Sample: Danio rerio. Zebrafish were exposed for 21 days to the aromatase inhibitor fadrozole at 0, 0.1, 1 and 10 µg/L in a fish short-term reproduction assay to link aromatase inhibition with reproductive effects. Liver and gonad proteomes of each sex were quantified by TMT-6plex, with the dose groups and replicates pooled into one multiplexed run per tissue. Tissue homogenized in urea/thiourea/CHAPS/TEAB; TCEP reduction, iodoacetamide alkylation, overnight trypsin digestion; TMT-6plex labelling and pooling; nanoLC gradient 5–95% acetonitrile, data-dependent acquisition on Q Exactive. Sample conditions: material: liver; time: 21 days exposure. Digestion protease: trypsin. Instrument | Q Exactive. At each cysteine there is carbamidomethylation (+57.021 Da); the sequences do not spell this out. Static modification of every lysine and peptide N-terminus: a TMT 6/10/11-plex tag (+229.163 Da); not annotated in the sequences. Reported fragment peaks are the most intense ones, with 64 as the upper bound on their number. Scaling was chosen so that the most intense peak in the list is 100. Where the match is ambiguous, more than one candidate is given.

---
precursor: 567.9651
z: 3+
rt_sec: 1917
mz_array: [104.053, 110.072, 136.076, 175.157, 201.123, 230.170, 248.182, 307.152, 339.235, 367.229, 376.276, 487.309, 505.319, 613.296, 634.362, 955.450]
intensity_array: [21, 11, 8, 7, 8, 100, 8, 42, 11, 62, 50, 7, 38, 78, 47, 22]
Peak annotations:
376.276	y1 +K
505.319	y2 +E
634.362	y3 +E
367.229	b1 +H
613.296	b3 +MD
307.152	b3++
955.450	b6 +LND
487.309	y2-H2O
339.235	a1
104.053	immonium M
110.072	immonium H
230.170	intact tag
ID: HMDLNDLEEK
Confidence: firm, 99%
Chemical formula: C67[13C]8H122N16[15N]2O24S; Theoretical neutral mass: 1700.8809 Da; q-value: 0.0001; Neutral mass: 1700.873 Da; Residues the ladder does not order: M2-D3, L4-D6